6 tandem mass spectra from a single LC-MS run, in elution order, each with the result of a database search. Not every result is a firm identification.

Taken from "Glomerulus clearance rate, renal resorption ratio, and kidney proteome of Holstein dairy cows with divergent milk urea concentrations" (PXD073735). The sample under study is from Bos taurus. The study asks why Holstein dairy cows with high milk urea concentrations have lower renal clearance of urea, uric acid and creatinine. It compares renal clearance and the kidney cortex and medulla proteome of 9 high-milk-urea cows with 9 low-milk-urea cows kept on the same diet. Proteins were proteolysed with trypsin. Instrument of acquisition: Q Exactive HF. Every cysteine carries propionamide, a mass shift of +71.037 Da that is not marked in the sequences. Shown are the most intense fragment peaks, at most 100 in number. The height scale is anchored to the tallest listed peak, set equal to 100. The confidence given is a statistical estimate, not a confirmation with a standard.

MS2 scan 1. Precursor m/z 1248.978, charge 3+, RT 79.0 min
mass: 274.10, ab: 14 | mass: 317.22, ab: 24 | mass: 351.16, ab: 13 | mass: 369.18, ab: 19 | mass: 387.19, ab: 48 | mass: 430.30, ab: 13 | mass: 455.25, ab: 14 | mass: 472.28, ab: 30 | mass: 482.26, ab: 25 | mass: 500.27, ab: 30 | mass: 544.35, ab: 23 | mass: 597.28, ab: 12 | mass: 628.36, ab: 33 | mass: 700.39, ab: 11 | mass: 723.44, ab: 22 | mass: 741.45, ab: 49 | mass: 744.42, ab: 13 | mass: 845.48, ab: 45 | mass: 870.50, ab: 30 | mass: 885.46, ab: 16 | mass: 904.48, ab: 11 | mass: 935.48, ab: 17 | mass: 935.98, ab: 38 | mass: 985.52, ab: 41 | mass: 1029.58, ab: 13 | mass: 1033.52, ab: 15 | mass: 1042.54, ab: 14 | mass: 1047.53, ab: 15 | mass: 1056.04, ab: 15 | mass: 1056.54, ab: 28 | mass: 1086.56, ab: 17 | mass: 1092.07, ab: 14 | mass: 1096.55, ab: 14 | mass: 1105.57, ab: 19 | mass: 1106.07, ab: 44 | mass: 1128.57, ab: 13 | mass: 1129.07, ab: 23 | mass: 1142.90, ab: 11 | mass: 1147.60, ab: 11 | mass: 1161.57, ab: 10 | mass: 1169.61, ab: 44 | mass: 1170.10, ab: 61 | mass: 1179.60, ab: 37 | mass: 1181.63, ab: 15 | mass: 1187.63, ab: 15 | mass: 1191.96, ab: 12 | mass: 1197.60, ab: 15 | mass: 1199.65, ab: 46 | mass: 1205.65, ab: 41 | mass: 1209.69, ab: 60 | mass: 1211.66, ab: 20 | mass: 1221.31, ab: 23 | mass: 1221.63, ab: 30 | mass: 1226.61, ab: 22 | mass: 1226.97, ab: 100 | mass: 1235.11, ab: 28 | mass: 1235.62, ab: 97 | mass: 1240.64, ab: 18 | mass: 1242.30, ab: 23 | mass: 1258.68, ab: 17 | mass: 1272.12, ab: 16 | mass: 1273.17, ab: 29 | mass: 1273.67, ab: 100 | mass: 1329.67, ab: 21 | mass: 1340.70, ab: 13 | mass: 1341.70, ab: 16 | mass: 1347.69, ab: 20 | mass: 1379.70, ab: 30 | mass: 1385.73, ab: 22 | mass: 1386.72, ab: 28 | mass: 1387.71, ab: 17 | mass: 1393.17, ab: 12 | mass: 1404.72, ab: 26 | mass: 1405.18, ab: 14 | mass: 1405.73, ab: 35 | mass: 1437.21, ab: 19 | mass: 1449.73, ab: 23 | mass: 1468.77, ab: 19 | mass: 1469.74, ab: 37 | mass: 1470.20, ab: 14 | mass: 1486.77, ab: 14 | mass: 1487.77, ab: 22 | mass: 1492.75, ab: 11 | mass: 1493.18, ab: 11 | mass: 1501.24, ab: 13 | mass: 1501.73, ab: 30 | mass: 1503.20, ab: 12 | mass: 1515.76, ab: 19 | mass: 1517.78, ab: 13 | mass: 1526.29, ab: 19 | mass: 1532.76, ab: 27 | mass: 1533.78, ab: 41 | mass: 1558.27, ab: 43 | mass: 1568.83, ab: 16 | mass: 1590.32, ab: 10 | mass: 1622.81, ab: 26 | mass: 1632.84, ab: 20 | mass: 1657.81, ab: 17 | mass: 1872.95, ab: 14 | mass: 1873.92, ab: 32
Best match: LGSELKLEDTLWTGLTDTHVQ(deam)MPM(ox)AITAENLAVK with an M+2 precursor
How sure: 0.85
Alternative assignments: other (0.15)
Neutral mass: 3743.912 Da (M+2 peak)
Fragment matches: parent-64^3 1226.97; y12 1273.67; b22^2 1235.62; b21^2 1170.10; y12-64 1209.69; b7 741.45; b4 387.19; b11 1199.65; y8 845.48; b20^2+i 1106.07; y28^2 1558.27; y14 1533.78; b9 985.52; y17^2 935.98; y22^2 1179.60; b13-17 1469.74; b6 628.36; a5 472.28; b8 870.50; b5 500.27; y25^2 1379.70; y27^2 1501.73; y13-18 1386.72; b19^2+i 1056.54; y13 1404.72; b5-18 482.26; y3 317.22; b26^2 1449.73; y21^2 1129.07; parent-18^3 1242.30; y5 544.35; b13+i 1487.77; b12 1385.73; b7-18 723.44; b22-18^2 1226.61; y15 1632.84; b4-18 369.18; y14-18 1515.76; b20^2 1105.57; b13-18 1468.77; y26^2 1437.21; b10 1086.56; y13-17 1387.71; y16^2 885.46; y15-64 1568.83; b19^2 1056.04; b11-18 1181.63; b19-17^2 1047.53; b13 1486.77; b17 1872.95; b20-18^2 1096.55; internal GSE 274.10; y7 744.42; y10 1029.58; y4 430.30; b25^2 1393.17; y27-18^2 1492.75; b21-17^2 1161.57

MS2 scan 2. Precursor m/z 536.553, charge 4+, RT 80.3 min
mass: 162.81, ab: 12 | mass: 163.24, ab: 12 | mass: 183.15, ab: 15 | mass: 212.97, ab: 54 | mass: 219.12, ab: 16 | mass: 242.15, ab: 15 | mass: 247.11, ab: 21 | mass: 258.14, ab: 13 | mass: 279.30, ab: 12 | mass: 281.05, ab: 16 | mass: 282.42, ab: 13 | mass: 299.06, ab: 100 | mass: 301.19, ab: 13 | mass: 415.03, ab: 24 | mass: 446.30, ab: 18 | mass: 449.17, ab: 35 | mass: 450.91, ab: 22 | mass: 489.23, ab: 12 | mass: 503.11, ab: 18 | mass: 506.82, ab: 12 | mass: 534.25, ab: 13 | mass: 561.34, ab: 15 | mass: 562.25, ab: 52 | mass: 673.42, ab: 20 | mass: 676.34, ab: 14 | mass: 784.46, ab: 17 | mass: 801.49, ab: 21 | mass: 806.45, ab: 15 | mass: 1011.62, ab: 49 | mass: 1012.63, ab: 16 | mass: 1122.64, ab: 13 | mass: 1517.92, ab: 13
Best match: M(ox)VSDLIASGIQPLQNLSVLK with an M+1 precursor
How sure: 0.90
Neutral mass: 2142.183 Da (M+1 peak)
Fragment matches: b5 562.25; y9 1011.62; b4 449.17; b2 247.11; y7 801.49; y6 673.42; y4 446.30; y7-17 784.46; a2 219.12; y10-18^2 561.34; internal SGI 258.14; y10-17 1122.64

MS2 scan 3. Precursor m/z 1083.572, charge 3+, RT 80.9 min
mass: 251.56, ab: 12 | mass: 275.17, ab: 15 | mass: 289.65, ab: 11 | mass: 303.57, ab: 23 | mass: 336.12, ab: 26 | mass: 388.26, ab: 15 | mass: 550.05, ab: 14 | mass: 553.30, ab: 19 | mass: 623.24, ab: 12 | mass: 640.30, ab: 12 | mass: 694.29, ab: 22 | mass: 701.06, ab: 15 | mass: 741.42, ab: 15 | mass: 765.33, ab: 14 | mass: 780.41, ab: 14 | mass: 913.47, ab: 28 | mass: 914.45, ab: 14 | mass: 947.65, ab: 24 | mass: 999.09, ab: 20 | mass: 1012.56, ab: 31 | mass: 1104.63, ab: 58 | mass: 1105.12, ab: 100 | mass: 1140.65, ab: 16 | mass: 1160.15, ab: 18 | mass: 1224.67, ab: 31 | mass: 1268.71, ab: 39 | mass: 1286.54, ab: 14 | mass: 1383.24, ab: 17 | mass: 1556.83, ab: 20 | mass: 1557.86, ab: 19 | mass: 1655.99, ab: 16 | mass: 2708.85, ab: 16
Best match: YGDFGTAAQQPDGLAVVGVFLKVGDANPALQK with an M+2 precursor
How sure: 0.70
Alternative assignments: YGDFGTAAQQ(deam)PDGLAVVGVFLKVGDANPALQK with an M+1 precursor (0.10); YGDFGTAAQ(deam)QPDGLAVVGVFLKVGDANPALQK with an M+1 precursor (0.10)
The extra dalton could be deamidation or an isotope peak.
Neutral mass: 3247.694 Da (M+2 peak)
Fragment matches (top candidate): y22^2+i 1105.12; y22^2 1104.63; y10 1012.56; y9 913.47; b3 336.12; b7-18 694.29; internal PDGLAV 553.30; y23-17^2 1160.15; y11 1140.65; y3 388.26; y7 741.42; y2 275.17; b8-18 765.33; b6-18 623.24

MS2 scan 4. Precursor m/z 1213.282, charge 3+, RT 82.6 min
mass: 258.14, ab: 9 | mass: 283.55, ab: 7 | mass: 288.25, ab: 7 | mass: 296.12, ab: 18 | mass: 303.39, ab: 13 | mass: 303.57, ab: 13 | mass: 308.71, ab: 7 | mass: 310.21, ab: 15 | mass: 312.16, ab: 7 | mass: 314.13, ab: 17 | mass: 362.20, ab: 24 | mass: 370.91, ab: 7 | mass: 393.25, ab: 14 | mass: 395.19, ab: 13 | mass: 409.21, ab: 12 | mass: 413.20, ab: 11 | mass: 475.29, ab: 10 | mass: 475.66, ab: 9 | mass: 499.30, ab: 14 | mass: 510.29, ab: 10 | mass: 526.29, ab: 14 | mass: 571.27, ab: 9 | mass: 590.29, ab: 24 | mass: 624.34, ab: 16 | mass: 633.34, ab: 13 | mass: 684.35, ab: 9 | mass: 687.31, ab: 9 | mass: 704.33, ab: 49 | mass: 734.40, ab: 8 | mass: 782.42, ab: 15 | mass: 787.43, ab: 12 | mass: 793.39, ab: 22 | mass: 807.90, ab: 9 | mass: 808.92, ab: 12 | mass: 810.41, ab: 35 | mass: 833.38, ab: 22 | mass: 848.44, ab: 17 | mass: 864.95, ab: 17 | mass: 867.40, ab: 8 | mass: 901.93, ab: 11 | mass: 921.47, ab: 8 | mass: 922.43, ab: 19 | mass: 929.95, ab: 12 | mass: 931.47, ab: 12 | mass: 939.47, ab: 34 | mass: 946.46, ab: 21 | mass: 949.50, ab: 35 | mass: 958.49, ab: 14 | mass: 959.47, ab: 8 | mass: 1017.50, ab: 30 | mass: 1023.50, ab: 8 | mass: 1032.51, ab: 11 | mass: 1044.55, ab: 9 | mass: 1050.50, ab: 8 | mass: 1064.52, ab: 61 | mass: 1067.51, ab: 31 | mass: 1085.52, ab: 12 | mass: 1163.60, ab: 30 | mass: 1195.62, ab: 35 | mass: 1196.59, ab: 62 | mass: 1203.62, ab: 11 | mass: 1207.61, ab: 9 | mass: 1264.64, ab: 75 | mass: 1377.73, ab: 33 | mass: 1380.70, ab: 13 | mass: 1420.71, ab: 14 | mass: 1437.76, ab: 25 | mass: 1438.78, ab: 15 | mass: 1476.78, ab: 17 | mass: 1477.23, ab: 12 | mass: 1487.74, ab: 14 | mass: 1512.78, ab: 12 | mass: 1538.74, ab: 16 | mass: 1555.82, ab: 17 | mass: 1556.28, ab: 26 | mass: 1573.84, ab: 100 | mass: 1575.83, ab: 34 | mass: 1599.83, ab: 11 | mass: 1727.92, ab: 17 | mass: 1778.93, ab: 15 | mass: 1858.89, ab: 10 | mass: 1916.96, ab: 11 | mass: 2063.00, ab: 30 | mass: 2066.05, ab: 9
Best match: LPDTVSAIMDRWTLQ(deam)MGFPVITVDTNTGTISQK with an M+1 precursor
How sure: 0.90
Neutral mass: 3636.824 Da (M+1 peak)
Fragment matches: y15 1573.84; y12 1264.64; y10 1064.52; y9 949.50; y13 1377.73; y11 1163.60; y28^2 1556.28; y3 362.20; y18-17^2 946.46; internal PDT-18 296.12; b15^2 864.95; internal PDT 314.13; y8 848.44; y14 1476.78; y15-18 1555.82; internal PVI 310.21; y25^2 1420.71; b5 526.29; y6 633.34; y9-18 931.47; b4-18 409.21; y15^2 787.43; y27^2 1512.78; y26^2 1477.23; internal PDTV 413.20; b17 1916.96; b14 1599.83; b18^2 1032.51; y4 475.29; b7 684.35; y2-17 258.14; y7 734.40; b18-18^2 1023.50

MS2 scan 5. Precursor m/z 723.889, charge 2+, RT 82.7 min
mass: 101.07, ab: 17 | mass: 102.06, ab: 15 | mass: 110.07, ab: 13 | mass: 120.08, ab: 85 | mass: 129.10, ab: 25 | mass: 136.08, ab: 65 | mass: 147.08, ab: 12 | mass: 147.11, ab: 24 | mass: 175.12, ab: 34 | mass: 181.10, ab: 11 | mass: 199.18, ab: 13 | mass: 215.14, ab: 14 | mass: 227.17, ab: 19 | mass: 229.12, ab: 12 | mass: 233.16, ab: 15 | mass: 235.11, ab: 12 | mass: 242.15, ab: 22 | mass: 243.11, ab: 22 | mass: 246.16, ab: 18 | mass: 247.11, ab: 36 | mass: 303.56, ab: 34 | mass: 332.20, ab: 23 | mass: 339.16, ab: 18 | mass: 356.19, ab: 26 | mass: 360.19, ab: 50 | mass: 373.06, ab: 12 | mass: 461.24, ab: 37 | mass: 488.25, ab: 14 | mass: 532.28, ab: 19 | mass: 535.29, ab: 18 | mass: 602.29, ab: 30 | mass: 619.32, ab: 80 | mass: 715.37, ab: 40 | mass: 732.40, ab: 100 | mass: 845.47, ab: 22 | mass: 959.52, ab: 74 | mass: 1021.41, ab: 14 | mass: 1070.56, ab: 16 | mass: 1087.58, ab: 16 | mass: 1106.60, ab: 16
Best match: (fo)-AFLQNLLSASQAR
How sure: 0.90
Neutral mass: 1445.763 Da
Fragment matches: y7 732.40; imm(F) 120.08; y6 619.32; y9 959.52; b3 360.19; b6 715.37; y4 461.24; b2 247.11; y1 175.12; b5 602.29; internal LQN 356.19; a3 332.20; internal LQ 242.15; y8 845.47; internal QN 243.11; internal LL 227.17; y5 532.28; y10-18^2 535.29; y2 246.16; imm(Q) 101.07; y10 1087.58; y10-17 1070.56; b4 488.25; internal LL-28 199.18

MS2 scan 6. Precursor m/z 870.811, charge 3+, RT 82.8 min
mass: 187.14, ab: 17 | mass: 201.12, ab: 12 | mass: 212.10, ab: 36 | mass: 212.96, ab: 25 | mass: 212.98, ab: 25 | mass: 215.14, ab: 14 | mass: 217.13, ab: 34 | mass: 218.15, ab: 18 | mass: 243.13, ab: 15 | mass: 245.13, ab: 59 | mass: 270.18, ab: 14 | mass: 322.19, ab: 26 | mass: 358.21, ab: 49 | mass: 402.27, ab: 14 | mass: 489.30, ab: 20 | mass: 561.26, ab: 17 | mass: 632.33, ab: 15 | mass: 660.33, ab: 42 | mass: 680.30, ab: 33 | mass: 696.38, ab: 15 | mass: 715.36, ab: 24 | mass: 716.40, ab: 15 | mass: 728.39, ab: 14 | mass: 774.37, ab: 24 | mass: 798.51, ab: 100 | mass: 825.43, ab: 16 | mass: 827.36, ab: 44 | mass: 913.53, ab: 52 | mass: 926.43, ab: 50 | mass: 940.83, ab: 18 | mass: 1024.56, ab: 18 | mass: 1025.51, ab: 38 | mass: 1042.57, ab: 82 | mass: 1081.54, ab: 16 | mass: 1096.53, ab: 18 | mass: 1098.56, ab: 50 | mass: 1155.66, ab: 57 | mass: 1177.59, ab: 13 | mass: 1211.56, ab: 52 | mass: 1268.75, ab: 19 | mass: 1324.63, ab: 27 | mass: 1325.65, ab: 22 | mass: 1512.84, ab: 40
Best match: TLQW(diox)VNPNLPFLLEDPVLSAIAK
How sure: 0.85
Alternative assignments: other (0.15)
Neutral mass: 2609.411 Da
Fragment matches: y8 798.51; y10 1042.57; internal PF 245.13; y11 1155.66; y9 913.53; b9 1098.56; internal LPF 358.21; b5 660.33; internal NP 212.10; internal PF-28 217.13; internal PFLLED 715.36; b6 774.37; b11-17 1325.65; y5 489.30; y12 1268.75; y2 218.15; y10-18 1024.56; b4 561.26; a2 187.14; b9-17 1081.54; internal LE 243.13; a5 632.33; y4 402.27; b2 215.14; b10-18 1177.59; y2-17 201.12